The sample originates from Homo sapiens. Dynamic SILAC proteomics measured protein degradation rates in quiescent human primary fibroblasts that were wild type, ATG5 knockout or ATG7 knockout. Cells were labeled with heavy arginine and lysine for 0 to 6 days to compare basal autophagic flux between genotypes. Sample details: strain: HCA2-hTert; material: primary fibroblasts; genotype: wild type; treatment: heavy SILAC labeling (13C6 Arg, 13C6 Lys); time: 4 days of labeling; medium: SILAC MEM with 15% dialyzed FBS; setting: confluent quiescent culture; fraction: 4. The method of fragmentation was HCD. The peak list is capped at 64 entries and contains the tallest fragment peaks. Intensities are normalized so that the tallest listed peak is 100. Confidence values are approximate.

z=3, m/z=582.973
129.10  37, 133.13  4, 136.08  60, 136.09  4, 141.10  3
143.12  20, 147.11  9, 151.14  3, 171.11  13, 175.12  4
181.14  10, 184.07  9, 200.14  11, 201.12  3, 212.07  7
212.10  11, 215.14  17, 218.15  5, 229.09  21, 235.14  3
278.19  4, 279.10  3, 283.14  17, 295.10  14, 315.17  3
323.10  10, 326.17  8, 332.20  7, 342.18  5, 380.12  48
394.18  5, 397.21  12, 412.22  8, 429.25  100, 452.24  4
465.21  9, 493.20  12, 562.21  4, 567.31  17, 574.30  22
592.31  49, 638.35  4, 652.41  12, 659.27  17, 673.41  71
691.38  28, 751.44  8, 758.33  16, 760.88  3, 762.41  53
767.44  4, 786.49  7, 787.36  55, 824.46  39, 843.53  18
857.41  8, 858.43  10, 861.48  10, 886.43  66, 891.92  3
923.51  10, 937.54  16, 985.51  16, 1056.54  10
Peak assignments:
m/z 147.11: y1 +K
m/z 218.15: y2 +A
m/z 332.20: y3 +N
m/z 429.25: y4 +P
m/z 592.31: y5 +Y
m/z 691.38: y6 +V
m/z 762.41: y7 +A
m/z 861.48: y8 +V
m/z 787.36: b7
m/z 394.18: b7^2+
m/z 886.43: b8 +V
m/z 985.51: b9 +V
m/z 1056.54: b10 +A
m/z 129.10: y1-H2O
m/z 200.14: y2-H2O
m/z 201.12: y2-NH3
m/z 315.17: y3-NH3
m/z 412.22: y4-NH3
m/z 143.12: int. VA-CO
m/z 171.11: int. VA
m/z 212.10: int. PN
m/z 279.10: int. YD
m/z 283.14: int. PNA
m/z 562.21: int. PEGYD
m/z 659.27: int. PPEGYD
m/z 136.08: imm Y
Peptide matches: {"KPPEGYDVVAVYPNAK": "high, 99%"}
Modifications: none | Molecular formula: C81H123N19O24 | Share of listed intensity explained: 56% | Backbone bonds with an ion: 9 of 15 | Protein match: PDZ and LIM domain protein 4 (PDLIM4, P50479) | Protein positions: 311-326 | Residues the ladder does not order: K1-D7